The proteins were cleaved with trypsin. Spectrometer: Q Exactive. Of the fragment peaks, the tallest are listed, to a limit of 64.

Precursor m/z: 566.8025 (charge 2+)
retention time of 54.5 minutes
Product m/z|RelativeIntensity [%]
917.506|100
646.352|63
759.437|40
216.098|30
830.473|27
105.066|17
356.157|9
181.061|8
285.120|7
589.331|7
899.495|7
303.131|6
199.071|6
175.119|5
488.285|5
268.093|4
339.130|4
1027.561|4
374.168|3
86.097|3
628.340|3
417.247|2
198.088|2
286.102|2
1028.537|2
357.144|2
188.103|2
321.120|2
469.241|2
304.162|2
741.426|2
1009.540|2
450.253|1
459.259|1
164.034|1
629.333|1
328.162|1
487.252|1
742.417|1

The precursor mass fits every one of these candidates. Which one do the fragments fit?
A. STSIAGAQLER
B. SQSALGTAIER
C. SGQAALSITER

Pick B, SQSALGTAIER.

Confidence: 0.99
Identified fragments: 86.097: immonium L/I, 175.119: y1, 188.103: a2, 198.088: b2-H2O, 199.071: b2-NH3, 216.098: b2, 285.120: b3-H2O, 286.102: b3-NH3, 303.131: b3, 304.162: y2, 356.157: b4-H2O, 357.144: b4-NH3, 374.168: b4, 417.247: y3, 450.253: y9-H2O 2+, 459.259: y9 2+, 469.241: b5-H2O, 487.252: b5, 488.285: y4, 589.331: y5, 628.340: y6-H2O, 629.333: y6-NH3, 646.352: y6, 741.426: y7-H2O, 742.417: y7-NH3, 759.437: y7, 830.473: y8, 899.495: y9-H2O, 917.506: y9, 1027.561: y10-H2O, 1028.537: y10-NH3